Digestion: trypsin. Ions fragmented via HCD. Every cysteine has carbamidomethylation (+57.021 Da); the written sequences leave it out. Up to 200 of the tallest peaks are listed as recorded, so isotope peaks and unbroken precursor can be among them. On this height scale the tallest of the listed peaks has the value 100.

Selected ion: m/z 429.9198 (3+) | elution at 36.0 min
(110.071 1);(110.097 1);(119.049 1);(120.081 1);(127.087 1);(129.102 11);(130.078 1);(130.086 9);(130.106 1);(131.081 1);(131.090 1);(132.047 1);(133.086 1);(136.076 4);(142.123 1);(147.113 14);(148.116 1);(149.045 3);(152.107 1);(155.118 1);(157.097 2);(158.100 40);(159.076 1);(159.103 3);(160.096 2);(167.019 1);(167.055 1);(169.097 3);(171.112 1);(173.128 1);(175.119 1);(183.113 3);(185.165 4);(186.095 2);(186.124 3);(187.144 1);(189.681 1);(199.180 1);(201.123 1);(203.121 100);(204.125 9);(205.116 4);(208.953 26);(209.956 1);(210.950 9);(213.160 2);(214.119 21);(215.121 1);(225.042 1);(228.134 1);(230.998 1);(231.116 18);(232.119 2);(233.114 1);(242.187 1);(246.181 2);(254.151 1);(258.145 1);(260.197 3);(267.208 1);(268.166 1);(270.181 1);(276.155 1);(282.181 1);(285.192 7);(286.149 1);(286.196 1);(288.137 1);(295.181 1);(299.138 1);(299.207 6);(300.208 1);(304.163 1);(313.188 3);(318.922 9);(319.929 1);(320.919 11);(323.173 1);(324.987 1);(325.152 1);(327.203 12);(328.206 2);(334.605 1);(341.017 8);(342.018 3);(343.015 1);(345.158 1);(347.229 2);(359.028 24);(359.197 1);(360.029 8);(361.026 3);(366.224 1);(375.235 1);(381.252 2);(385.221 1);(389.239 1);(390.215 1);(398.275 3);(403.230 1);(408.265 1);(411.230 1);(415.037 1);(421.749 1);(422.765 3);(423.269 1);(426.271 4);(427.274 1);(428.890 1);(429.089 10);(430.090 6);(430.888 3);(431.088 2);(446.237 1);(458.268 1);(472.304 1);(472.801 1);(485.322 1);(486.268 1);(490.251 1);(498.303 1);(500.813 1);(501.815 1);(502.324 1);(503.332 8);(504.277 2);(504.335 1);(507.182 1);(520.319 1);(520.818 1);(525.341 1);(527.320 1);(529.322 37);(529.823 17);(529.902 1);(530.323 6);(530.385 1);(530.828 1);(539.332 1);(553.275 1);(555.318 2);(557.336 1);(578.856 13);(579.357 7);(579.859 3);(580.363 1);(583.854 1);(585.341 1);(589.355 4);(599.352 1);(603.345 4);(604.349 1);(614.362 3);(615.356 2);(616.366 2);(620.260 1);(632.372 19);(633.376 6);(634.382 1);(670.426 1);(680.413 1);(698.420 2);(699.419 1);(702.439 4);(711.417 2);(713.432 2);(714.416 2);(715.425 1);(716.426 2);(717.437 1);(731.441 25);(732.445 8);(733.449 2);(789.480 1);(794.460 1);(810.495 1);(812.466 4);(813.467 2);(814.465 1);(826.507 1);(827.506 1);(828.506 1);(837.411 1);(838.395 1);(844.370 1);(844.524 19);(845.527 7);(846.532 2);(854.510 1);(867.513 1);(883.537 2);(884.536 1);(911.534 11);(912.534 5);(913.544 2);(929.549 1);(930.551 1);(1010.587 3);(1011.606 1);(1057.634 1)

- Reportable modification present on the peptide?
  No modification to report.

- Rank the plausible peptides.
  MVGGVLVERTVK [0.99]

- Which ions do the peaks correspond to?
    129.10 y1-H2O
  130.09 y1-NH3
  130.11 y1-H2O iso1
  131.09 y1-NH3 iso1
  147.11 y1
  148.12 y1 iso1
  157.10 internal VG
  173.13 internal TV-CO
  183.11 internal TV-H2O
  185.17 internal VL-CO
  201.12 internal TV
  203.12 a2
  204.13 a2 iso1
  213.16 internal VL
  214.12 internal VGG
  215.12 internal VGG iso1
  231.12 b2
  232.12 b2 iso1
  246.18 y2
  270.18 internal GVL
  286.15 internal ER
  288.14 b3
  313.19 internal VGGV
  327.20 internal GGVL
  328.21 internal GGVL iso1
  345.16 b4
  347.23 y3
  366.22 y6²⁺
  385.22 internal VER
  422.77 y7²⁺
  423.27 y7²⁺ iso1
  472.30 y8²⁺
  485.32 y4-H2O
  486.27 internal VERT
  498.30 internal LVER
  500.81 y9²⁺
  503.33 y4
  504.34 y4 iso1
  520.32 y10-H2O²⁺
  520.82 y10-H2O²⁺ iso1
  529.32 y10²⁺
  529.82 y10²⁺ iso1
  530.32 y10²⁺ iso2
  530.83 y10²⁺ iso3
  578.86 y11²⁺
  579.36 y11²⁺ iso1
  579.86 y11²⁺ iso2
  580.36 y11²⁺ iso3
  614.36 y5-H2O
  632.37 y5
  633.38 y5 iso1
  634.38 y5 iso2
  713.43 y6-H2O
  714.42 y6-NH3
  715.43 y6-NH3 iso1
  731.44 y6
  732.45 y6 iso1
  733.45 y6 iso2
  826.51 y7-H2O
  827.51 y7-NH3
  828.51 y7-NH3 iso1
  844.52 y7
  845.53 y7 iso1
  846.53 y7 iso2
  1057.63 y10

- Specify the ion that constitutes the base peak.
  m/z 203.121: a2, the first 2 residues (MV), charge 1+, minus CO.

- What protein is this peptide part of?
  Prefoldin subunit 2 (PFDN2, Q9UHV9), residues 73 to 84.

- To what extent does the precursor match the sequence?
  Expected m/z 429.9200; deviation -0.4 ppm.

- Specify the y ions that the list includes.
  y1, y2, y3, y4, y5, y6, y7, y8, y9, y10 and y11.